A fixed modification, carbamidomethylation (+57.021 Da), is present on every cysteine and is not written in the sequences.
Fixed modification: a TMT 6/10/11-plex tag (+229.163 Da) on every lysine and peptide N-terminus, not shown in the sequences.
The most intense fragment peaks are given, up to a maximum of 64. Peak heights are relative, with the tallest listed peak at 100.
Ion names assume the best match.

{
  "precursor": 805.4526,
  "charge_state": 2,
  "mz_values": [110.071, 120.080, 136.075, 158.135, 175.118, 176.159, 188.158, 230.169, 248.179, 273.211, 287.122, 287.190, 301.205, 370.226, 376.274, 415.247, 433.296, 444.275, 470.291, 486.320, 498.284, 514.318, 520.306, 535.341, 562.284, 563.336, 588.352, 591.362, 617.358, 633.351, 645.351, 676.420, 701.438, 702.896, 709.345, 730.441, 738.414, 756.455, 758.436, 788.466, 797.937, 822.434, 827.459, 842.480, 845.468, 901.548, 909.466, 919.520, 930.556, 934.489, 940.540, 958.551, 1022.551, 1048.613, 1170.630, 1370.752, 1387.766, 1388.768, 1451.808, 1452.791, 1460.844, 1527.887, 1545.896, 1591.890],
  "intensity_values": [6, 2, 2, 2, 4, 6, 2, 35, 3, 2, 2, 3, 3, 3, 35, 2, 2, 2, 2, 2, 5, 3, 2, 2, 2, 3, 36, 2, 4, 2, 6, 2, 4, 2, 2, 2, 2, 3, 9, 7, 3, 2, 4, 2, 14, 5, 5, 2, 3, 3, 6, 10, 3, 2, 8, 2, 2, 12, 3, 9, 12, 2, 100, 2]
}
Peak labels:
588.35,y3
230.17,whole tag
376.27,y1
845.47,b6-CH4SO
958.55,b7-CH4SO
758.44,b5-CH4SO
1170.63,b9-CH4SO
788.47,y5
645.35,b4-CH4SO
909.47,b6
901.55,y6
498.28,b3-CH4SO
701.44,y4
287.19,b1
1022.55,b7
370.23,b2-CH4SO
709.35,b4
120.08,F immonium
822.43,b5
1048.61,y7
562.28,b3
Likeliest peptide: GM[+15.9949]QFLSIPDK 0.98
PTMs: oxidation on M2; Elemental formula: C67[13C]8H122N14[15N]2O20S; Monoisotopic mass: 1608.8951 Da

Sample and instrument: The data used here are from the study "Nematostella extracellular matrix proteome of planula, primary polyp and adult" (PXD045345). Sample species: Nematostella vectensis. Sample conditions: material: decellularized mesoglea (extracellular matrix). The digesting enzyme was trypsin. Which instrument? Q Exactive.